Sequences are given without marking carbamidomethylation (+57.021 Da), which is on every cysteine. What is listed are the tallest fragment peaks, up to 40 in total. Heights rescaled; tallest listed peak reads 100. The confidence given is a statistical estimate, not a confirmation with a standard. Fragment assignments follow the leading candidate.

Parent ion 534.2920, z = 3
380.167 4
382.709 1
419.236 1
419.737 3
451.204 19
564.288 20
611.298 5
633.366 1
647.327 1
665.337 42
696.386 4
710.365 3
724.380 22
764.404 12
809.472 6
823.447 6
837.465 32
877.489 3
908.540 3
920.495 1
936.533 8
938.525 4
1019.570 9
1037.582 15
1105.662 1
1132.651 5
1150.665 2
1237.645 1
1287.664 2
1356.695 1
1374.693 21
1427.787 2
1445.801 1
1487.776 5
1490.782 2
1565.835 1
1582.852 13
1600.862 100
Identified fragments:
  380.167 y3
  451.204 y4
  564.288 y5
  665.337 y6
  764.404 y7
  382.709 y7^2
  877.489 y8
  1287.664 y11
  1374.693 y12
  1487.776 y13
  611.298 b5
  724.380 b6
  837.465 b7
  419.236 b7^2
  936.533 b8
  1037.582 b9
  1150.665 b10
  1445.801 b13
  647.327 y6-H2O
  1356.695 y12-H2O
  1019.570 b9-H2O
  1132.651 b10-H2O
  1427.787 b13-H2O
  696.386 a6
  809.472 a7
  908.540 a8
  1600.862 precursor
Suggested sequence: LLSHCLLVTLASHH [99%]
PTMs: only the fixed ones | Formula: C71H117N21O19S | Theoretical neutral mass: 1599.8555 Da | Intensity explained: 91% | Bonds covered: 11 of 13 | Precursor neutral mass: 1599.854 Da | Cleavage: one end was not made by the enzyme

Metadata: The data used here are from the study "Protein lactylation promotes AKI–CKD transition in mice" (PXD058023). The biological material was derived from Mus musculus. Recorded for this sample: material: kidney. Proteolytic enzyme: trypsin. The experiment used timsTOF Pro as its mass spectrometer. Multiply charged fragments may be listed at their singly charged m/z, since the data were charge-deconvoluted.